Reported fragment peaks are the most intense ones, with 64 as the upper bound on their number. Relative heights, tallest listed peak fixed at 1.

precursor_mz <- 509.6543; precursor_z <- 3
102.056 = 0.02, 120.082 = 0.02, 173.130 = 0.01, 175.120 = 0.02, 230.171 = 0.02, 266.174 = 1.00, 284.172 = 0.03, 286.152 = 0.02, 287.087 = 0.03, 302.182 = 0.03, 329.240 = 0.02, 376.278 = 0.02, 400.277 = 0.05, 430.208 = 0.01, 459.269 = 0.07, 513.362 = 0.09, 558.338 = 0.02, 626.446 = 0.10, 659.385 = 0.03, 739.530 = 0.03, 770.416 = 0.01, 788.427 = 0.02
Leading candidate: (+229.16)-VALLLETVGVQR
P(correct): 99%
Other candidates: none
PTMs: a TMT 6/10/11-plex tag on the N-terminus | Molecular formula: C66[13C]4H124N17[15N]O19 | Calculated monoisotopic mass: 1525.9395 Da | Matched intensity: 31% | Backbone bonds with an ion: 9 of 11 | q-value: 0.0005 | Protein: Glutathione S-transferase (H16_A0176, Q0KF93) | Position in protein: 25-36 | Species: Cupriavidus necator | Precursor neutral mass: 1525.941 Da
Fragment ions:
102.056 = 0.02 immonium E, 120.082 = 0.02 ?, 173.130 = 0.01 ?, 175.120 = 0.02 y1, 230.171 = 0.02 cleaved tag, 266.174 = 1.00 ?, 284.172 = 0.03 ?, 286.152 = 0.02 y2-NH3, 287.087 = 0.03 ?, 302.182 = 0.03 ?, 329.240 = 0.02 b1, 376.278 = 0.02 ?, 400.277 = 0.05 b2, 430.208 = 0.01 ?, 459.269 = 0.07 y4, 513.362 = 0.09 b3, 558.338 = 0.02 y5, 626.446 = 0.10 b4, 659.385 = 0.03 y6, 739.530 = 0.03 b5, 770.416 = 0.01 y7-H2O, 788.427 = 0.02 y7

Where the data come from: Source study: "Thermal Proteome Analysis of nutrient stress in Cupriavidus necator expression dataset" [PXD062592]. Species: Cupriavidus necator H16. Conditions of this sample: strain: H16; material: cells. The protein sample was treated with trypsin for digestion. MS/MS acquired on Q Exactive. These are deconvoluted peaks, so an ion of higher charge, the precursor included, can appear at its 1+ m/z.